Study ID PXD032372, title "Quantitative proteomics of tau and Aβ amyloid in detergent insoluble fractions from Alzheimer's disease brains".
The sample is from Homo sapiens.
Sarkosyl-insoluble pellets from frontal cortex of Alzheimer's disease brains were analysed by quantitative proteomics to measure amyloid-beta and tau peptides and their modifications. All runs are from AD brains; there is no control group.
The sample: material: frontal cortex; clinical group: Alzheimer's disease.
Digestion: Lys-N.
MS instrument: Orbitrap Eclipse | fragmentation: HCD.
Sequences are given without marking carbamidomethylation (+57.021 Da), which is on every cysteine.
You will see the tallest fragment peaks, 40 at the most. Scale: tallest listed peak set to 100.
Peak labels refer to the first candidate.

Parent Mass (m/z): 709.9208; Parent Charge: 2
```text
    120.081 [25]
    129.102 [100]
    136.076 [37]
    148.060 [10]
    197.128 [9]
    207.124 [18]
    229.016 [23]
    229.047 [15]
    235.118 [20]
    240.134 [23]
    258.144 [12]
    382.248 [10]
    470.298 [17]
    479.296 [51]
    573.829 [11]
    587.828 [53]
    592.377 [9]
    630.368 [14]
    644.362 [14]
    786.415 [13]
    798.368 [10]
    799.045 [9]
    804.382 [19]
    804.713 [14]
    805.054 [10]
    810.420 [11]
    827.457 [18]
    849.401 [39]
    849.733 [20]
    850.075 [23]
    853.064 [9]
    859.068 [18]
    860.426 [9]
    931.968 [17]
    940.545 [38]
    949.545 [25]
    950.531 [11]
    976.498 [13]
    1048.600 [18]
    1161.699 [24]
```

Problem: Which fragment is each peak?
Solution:
| m/z | ion |
|---|---|
| 382.248 | y3 +HLL |
| 479.296 | y4 +P |
| 592.377 | y5 +L |
| 949.545 | y8 +TQQ |
| 1048.600 | y9 +V |
| 1161.699 | y10 +L |
| 258.144 | b2 +KE |
| 470.298 | b4 +LV |
| 827.457 | b7 +TQQ |
| 940.545 | b8 +L |
| 587.828 | b10++ +PH |
| 240.134 | b2-H2O |
| 810.420 | b7-NH3 |

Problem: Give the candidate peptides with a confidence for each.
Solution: KELVTQQLPHLL (near certain, 99%)

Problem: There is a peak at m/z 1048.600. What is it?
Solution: Ion: y9. m/z: 1048.600. Corresponds to the last 9 residues (VTQQLPHLL), charge 1+.

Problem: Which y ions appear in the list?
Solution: y3, y4, y5, y8, y9 and y10.

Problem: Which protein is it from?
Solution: Protein S100-A13 (S100A13, Q99584), residues 39 to 50.